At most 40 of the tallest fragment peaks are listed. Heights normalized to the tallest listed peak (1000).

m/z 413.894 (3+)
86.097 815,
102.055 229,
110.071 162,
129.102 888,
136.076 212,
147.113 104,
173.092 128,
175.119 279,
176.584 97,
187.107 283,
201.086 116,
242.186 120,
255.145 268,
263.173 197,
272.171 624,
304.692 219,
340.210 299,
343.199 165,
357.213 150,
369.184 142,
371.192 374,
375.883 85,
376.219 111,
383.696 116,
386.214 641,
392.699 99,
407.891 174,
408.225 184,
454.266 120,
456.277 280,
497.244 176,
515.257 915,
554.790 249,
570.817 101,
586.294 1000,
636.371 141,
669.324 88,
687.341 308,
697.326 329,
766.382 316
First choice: LKDVPTAENPR 98%
Modified residues: none
Calculated mass: 1238.6619 Da
From protein: glutamate dehydrogenase [NAD(P)(+)] (NEZAVI_LOCUS13848, A0A9P0HQ11)
Protein positions: 44-54
Residues the ladder does not order: L1-K2
Interpreted peaks:
86.097 815 <imm. L/I>,
102.055 229 <imm. E>,
110.071 162 <?>,
129.102 888 <?>,
136.076 212 <?>,
147.113 104 <?>,
173.092 128 <internal TA>,
175.119 279 <y1>,
176.584 97 <?>,
187.107 283 <?>,
201.086 116 <internal AE>,
242.186 120 <b2>,
255.145 268 <y2-NH3>,
263.173 197 <?>,
272.171 624 <y2>,
304.692 219 <?>,
340.210 299 <?>,
343.199 165 <internal KDV>,
357.213 150 <b3>,
369.184 142 <y3-NH3>,
371.192 374 <?>,
375.883 85 <?>,
376.219 111 <?>,
383.696 116 <y7-H2O^2+>,
386.214 641 <y3>,
392.699 99 <y7^2+>,
407.891 174 <p-H2O^3+>,
408.225 184 <p-H2O^3+ M+1>,
454.266 120 <?>,
456.277 280 <b4>,
497.244 176 <y4-H2O>,
515.257 915 <y4>,
554.790 249 <y10-H2O^2+>,
570.817 101 <?>,
586.294 1000 <y5>,
636.371 141 <b6-H2O>,
669.324 88 <y6-H2O>,
687.341 308 <y6>,
697.326 329 <?>,
766.382 316 <y7-H2O>

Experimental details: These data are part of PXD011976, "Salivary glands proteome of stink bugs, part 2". Sample origin: Nezara viridula. Digestion of the proteins employed trypsin. Note that the instrument was Q Exactive Plus.